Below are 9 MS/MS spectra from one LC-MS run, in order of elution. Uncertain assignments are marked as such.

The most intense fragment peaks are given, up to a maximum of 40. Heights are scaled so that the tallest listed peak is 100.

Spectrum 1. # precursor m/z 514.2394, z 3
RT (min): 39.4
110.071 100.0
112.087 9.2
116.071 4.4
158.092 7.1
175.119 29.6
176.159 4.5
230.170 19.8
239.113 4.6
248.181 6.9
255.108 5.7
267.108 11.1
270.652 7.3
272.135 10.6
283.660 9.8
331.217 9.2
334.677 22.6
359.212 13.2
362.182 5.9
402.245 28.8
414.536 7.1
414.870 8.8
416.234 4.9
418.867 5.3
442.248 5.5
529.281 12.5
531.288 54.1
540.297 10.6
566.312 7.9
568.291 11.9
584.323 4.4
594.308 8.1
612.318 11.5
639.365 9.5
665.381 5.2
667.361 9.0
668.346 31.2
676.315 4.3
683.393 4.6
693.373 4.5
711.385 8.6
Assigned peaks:
175.119: y1 +R
402.245: y3 +LN
531.288: y4 +E
668.346: y5 +H
334.677: y5^2
359.212: b1 +(+229.16)-E
158.092: y1-NH3
272.135: y2-NH3
442.248: b2-H2O
529.281: b3-H3PO4
676.315: b4-H3PO4
331.217: a1
239.113: int. HE-CO
267.108: int. HE
110.071: immonium H
112.087: immonium R-NH3
230.170: tag ion
Leading candidate: (+229.16)-ETS(+79.97)M(+15.99)VHELNR
Assignment confidence: tentative
Alternative assignments: (+229.16)-ET(+79.97)SM(+15.99)VHELNR (tentative)
Localization is not certain.
Organism: Homo sapiens

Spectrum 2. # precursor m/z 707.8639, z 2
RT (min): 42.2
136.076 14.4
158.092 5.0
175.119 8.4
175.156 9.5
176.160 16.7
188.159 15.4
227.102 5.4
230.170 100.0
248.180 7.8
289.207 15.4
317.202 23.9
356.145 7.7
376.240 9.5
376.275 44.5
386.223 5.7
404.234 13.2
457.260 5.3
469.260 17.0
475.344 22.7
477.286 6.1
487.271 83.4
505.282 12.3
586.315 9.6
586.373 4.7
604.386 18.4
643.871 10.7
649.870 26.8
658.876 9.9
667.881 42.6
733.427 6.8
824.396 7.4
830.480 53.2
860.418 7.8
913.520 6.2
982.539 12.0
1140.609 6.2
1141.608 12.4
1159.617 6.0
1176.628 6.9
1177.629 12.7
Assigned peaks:
376.275: y1 +K(+229.16)
475.344: y2 +V
604.386: y3 +E
733.427: y4 +E
830.480: y5 +P
317.202: b1 +(+229.16)-S
404.234: b2 +S
586.373: y3-H2O
913.520: y6-H3PO4
457.260: y6-H3PO4^2
386.223: b2-H2O
487.271: b3-H3PO4
289.207: a1
376.240: a2
658.876: p-H3PO4^2
227.102: int. PE
356.145: int. PEE
230.170: tag ion
Leading candidate: (+229.16)-SST(+79.97)PEEVK(+229.16)
Assignment confidence: confident
Alternative assignments: none close
Backbone bonds with an ion: 7 of 7 | Organism: Homo sapiens

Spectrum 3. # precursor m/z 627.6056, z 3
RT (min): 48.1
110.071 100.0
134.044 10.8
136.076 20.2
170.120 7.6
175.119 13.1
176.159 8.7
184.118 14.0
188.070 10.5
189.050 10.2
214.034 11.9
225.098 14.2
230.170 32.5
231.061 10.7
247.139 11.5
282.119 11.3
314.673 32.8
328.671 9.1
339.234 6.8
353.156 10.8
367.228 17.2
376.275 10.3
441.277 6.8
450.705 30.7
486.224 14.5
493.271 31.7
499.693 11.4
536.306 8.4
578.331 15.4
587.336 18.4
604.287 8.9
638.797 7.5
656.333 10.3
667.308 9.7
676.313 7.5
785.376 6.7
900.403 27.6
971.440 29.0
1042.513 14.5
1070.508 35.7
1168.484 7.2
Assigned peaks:
134.044: y1 +D
367.228: b1 +(+229.16)-H
184.118: b1^2
499.693: b6^2
1168.484: b8 +AV
231.061: y2-NH3
493.271: b3-H3PO4
247.139: b3-H3PO4^2
656.333: b4-H3PO4
328.671: b4-H3PO4^2
785.376: b5-H3PO4
900.403: b6-H3PO4
450.705: b6-H3PO4^2
971.440: b7-H3PO4
486.224: b7-H3PO4^2
1070.508: b8-H3PO4
604.287: b9-H3PO4^2
676.313: b11-H3PO4^2
339.234: a1
225.098: int. HS
282.119: int. HSG
353.156: int. HSGA
110.071: immonium H
136.076: immonium Y
230.170: tag ion
Leading candidate: (+229.16)-HGS(+79.97)YEDAVHSGALND
Assignment confidence: confident
Alternative assignments: none close
Backbone bonds with an ion: 4 of 14 | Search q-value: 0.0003 | Organism: Homo sapiens

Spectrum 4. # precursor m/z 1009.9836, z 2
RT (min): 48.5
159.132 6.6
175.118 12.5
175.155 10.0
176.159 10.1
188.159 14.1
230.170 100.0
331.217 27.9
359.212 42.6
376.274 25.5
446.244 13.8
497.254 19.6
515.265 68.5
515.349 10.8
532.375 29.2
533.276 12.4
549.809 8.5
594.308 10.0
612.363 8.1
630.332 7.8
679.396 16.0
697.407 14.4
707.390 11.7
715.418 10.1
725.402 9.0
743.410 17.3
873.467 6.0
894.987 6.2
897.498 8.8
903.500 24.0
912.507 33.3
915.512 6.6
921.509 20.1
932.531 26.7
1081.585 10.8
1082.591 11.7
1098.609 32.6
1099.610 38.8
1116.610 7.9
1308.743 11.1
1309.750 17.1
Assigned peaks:
376.274: y1 +K(+229.16)
532.375: y2 +R
932.531: y6
359.212: b1 +(+229.16)-E
446.244: b2 +S
515.349: y2-NH3
915.512: y6-NH3
1098.609: y8-H3PO4
549.809: y8-H3PO4^2
1308.743: y10-H3PO4
515.265: b3-H3PO4
725.402: b5-H3PO4
331.217: a1
230.170: tag ion
1099.610: y8-H3PO4 isotope
1309.750: y10-H3PO4 isotope
Leading candidate: (+229.16)-ESS(+79.97)PIPS(+79.97)PTSDRK(+229.16)
Assignment confidence: confident
Alternative assignments: none close
Backbone bonds with an ion: 5 of 12 | Organism: Homo sapiens

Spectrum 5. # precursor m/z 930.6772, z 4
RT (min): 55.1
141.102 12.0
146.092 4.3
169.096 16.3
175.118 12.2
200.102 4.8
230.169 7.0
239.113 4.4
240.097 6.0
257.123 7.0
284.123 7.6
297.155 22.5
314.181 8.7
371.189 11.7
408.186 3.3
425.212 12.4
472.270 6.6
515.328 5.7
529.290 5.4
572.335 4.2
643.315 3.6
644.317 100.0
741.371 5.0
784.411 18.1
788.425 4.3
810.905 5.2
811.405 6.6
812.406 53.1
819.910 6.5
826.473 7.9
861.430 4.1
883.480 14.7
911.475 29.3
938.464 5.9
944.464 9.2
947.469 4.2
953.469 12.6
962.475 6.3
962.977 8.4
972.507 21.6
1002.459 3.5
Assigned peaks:
175.118: y1 +R
515.328: y4 +QLV
788.425: y7 +GSE
972.507: y9 +PS
472.270: b3 +(+229.16)-GGQ
529.290: b4 +G
644.317: b5 +D
741.371: b6 +P
812.406: b7 +A
911.475: b8 +V
819.910: y15-H3PO4^2
1002.459: y18-H3PO4^2
784.411: a7
883.480: a8
141.102: int. PA-CO
169.096: int. PA
200.102: int. AQ
257.123: int. QQ
284.123: int. DPA
297.155: int. PAQ
371.189: int. EQL
425.212: int. PAQQ
230.169: tag ion
Leading candidate: (+229.16)-GGQGDPAVPAQQPADPST(+79.97)PERQSS(+79.97)PSGSEQLVR
Assignment confidence: tentative
Alternative assignments: (+229.16)-GGQGDPAVPAQQPADPS(+79.97)TPERQSS(+79.97)PSGSEQLVR (doubtful); (+229.16)-GGQGDPAVPAQQPADPST(+79.97)PERQS(+79.97)SPSGSEQLVR (doubtful)
Localization is not certain.

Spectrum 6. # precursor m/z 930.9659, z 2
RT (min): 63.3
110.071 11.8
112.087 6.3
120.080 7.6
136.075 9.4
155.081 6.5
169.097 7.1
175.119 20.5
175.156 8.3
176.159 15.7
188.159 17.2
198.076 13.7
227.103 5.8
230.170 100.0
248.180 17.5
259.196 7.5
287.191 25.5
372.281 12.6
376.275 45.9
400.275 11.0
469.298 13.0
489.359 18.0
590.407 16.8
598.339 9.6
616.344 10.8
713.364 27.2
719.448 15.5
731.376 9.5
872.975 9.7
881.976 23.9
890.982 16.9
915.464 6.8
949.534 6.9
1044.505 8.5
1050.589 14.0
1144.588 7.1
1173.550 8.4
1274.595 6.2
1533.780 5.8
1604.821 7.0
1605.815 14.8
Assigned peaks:
376.275: y1 +K(+229.16)
489.359: y2 +L
590.407: y3 +T
719.448: y4 +E
949.534: y6 +TE
1050.589: y7 +T
287.191: b1 +(+229.16)-G
400.275: b2 +L
469.298: b3-H3PO4
598.339: b4-H3PO4
713.364: b5-H3PO4
915.464: b7-H3PO4
1044.505: b8-H3PO4
1173.550: b9-H3PO4
1274.595: b10-H3PO4
259.196: a1
372.281: a2
881.976: p-H3PO4^2
230.170: tag ion
Leading candidate: (+229.16)-GLS(+79.97)EDTTEETLK(+229.16)
Assignment confidence: fairly confident
Alternative assignments: (+229.16)-GLSEDT(+79.97)TEETLK(+229.16) (doubtful)
Localization is not certain.
Backbone bonds with an ion: 8 of 11 | Organism: Homo sapiens

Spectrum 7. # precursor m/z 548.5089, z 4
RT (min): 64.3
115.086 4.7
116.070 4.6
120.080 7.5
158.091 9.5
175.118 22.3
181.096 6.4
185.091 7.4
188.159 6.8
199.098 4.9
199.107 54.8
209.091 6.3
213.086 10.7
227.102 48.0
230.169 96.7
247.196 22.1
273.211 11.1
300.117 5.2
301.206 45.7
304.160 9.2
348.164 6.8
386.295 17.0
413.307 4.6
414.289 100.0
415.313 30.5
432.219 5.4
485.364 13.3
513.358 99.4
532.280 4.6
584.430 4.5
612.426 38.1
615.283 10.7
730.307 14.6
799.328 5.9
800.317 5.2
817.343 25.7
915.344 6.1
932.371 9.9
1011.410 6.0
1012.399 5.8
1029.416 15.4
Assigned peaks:
175.118: y1 +R
304.160: y2 +E
432.219: y3 +Q
301.206: b1 +(+229.16)-A
414.289: b2 +L
513.358: b3 +V
612.426: b4 +V
158.091: y1-NH3
615.283: y5-H3PO4
730.307: y6-H3PO4
817.343: y7-H3PO4
932.371: y8-H3PO4
1029.416: y9-H3PO4
273.211: a1
386.295: a2
485.364: a3
584.430: a4
185.091: int. PD-CO
199.107: int. PE-CO
209.091: int. PE-H2O
213.086: int. PD
227.102: int. PE
300.117: int. PDS
230.169: tag ion
Leading candidate: (+229.16)-ALVVPEPEPDSDS(+79.97)NQER
Assignment confidence: confident
Alternative assignments: none close
Backbone bonds with an ion: 7 of 16 | Organism: Homo sapiens

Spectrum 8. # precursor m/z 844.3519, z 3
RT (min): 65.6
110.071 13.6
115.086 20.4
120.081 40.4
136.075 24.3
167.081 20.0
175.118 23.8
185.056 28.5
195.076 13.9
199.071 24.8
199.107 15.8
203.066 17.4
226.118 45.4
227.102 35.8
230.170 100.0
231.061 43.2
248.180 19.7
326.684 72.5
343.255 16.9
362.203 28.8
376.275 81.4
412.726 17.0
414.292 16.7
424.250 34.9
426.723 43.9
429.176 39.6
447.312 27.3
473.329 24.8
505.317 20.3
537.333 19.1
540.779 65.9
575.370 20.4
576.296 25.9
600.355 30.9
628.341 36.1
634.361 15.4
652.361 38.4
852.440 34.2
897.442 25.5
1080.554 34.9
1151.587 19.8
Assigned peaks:
424.250: b2 +(+229.16)-GH
537.333: b3 +L
652.361: b4 +D
326.684: b4^2
362.203: b5^2 +A
852.440: b6 +E
426.723: b6^2
1080.554: b8 +LD
540.779: b8^2
1151.587: b9 +A
576.296: b9^2
231.061: y2-NH3
199.107: int. PE-CO
227.102: int. PE
110.071: immonium H
136.075: immonium Y
230.170: tag ion
Leading candidate: (+229.16)-GHLDAELDAY(+79.97)M(+15.99)AQTDPETND
Assignment confidence: tentative
Alternative assignments: (+229.16)-GHLDAELDAYM(+15.99)AQT(+79.97)DPETND (doubtful); (+229.16)-GHLDAELDAYM(+15.99)AQTDPET(+79.97)ND (doubtful)
Localization is not certain.
Organism: Homo sapiens

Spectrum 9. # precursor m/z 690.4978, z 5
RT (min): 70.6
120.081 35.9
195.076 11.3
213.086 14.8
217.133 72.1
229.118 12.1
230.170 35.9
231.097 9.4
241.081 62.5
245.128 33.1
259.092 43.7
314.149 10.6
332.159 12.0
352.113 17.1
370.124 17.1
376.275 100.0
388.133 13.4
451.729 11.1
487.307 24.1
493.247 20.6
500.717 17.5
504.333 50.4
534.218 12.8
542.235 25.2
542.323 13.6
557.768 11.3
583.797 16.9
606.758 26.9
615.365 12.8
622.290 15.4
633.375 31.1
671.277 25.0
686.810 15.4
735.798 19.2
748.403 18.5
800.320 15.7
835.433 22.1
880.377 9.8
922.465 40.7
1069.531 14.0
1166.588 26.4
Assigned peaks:
376.275: y1 +K(+229.16)
504.333: y2 +Q
633.375: y3 +E
748.403: y4 +D
835.433: y5 +S
922.465: y6 +S
1069.531: y7 +F
1166.588: y8 +P
583.797: y8^2
500.717: b7^2
487.307: y2-NH3
615.365: y3-H2O
542.323: b3-H3PO4
622.290: b3-H2O
451.729: b7-H3PO4^2
542.235: b8-H3PO4^2
606.758: b9-H3PO4^2
671.277: b10-H3PO4^2
735.798: b11-H3PO4^2
800.320: b12-H3PO4^2
217.133: int. PF-CO
229.118: int. EV
231.097: int. EE-CO
241.081: int. EE-H2O
245.128: int. PF
259.092: int. EE
314.149: int. PFS-H2O
332.159: int. PFS
370.124: int. EEE-H2O
388.133: int. EEE
534.218: int. PFSSD
120.081: immonium F
230.170: tag ion
Leading candidate: (+229.16)-RS(+79.97)STSGDT(+79.97)EEEEEEEVVPFSSDEQK(+229.16)
Assignment confidence: doubtful
Alternative assignments: (+229.16)-RSS(+79.97)TSGDT(+79.97)EEEEEEEVVPFSSDEQK(+229.16) (doubtful); (+229.16)-RSSTS(+79.97)GDT(+79.97)EEEEEEEVVPFSSDEQK(+229.16) (doubtful); (+229.16)-RSST(+79.97)SGDT(+79.97)EEEEEEEVVPFSSDEQK(+229.16) (doubtful)
Localization is not certain.
Organism: Homo sapiens

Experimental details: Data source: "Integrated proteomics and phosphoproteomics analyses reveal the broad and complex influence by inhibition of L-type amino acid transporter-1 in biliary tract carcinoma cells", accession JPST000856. The sample under study is from Homo sapiens. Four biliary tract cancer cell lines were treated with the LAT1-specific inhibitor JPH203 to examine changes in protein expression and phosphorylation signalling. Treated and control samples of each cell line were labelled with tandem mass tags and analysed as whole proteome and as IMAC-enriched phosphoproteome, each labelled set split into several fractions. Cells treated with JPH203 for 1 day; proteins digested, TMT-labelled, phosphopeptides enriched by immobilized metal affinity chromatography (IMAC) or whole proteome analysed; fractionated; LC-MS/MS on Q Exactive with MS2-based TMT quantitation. The sample was digested using trypsin. The measurements were made on Q Exactive.